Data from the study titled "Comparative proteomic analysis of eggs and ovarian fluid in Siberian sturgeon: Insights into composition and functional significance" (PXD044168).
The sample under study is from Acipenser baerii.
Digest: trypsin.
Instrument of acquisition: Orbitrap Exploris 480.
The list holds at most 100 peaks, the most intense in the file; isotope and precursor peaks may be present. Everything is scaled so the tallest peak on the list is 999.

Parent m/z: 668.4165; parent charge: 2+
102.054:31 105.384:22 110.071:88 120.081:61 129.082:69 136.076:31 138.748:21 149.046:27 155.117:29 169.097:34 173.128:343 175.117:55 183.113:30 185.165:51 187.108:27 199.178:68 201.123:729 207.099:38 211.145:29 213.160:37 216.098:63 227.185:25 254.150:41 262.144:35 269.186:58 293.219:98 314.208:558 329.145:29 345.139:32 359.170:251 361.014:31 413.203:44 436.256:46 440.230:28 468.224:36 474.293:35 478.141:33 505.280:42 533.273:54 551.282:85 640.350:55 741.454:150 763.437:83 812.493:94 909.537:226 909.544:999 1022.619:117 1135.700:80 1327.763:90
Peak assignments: 169.097: int. PA, 173.128: a2, 183.113: b2-H2O, 185.165: int. VL-CO, 201.123: b2, 211.145: int. LP, 213.160: int. VL, 314.208: b3, 436.256: int. PAGPL, 474.293: y4, 551.282: int. PAGPLD, 741.454: y7, 812.493: y8, 909.537: y9, 1022.619: y10, 1135.700: y11
Possible peptides:
#1 TVLLPAGPLDLVK	high
Formula: C63H110N14O17
Calculated monoisotopic mass: 1334.8173 Da
Precursor error: +0.8 ppm
Share of listed intensity explained: 50%
Precursor neutral mass: 1334.818 Da
Specificity: one end was not made by the enzyme
Order not shown by the fragments: T1-V2, G7-L9, D10-K13